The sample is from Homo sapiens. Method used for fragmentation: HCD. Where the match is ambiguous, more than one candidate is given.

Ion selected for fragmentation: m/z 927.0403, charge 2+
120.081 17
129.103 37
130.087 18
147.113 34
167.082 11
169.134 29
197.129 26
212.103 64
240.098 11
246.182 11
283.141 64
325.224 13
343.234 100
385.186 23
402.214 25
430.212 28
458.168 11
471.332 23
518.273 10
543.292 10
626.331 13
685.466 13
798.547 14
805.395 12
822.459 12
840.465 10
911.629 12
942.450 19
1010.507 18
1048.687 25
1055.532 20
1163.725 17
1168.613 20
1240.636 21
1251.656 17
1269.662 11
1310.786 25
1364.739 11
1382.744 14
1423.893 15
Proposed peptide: PNAFLFDHLLTLKPVK
ID confidence: 99%
Chemical formula: C90H141N21O21
Mass error: +2.7 ppm
From protein: Eukaryotic translation initiation factor 3 subunit M (EIF3M, Q7L2H7)
Position in protein: 215-230
Taxon: Homo sapiens
Observed mass: 1852.066 Da
Ion assignments: 147.11 y1+; 246.18 y2+; 343.23 y3+; 471.33 y4+; 685.47 y6+; 798.55 y7+; 911.63 y8+; 1048.69 y9+; 1163.73 y10+; 1310.79 y11+; 1423.89 y12+; 212.10 b2+; 283.14 b3+; 430.21 b4+; 543.29 b5+; 805.40 b7+; 942.45 b8+; 1055.53 b9+; 1168.61 b10+; 1269.66 b11+; 1382.74 b12+; 129.10 y1-H2O+; 130.09 y1-NH3+; 325.22 y3-H2O+; 1251.66 b11-H2O+; 626.33 b11-H2O++; 1364.74 b12-H2O+; 402.21 a4+; 169.13 int. PV-CO; 197.13 int. PV; 120.08 immonium F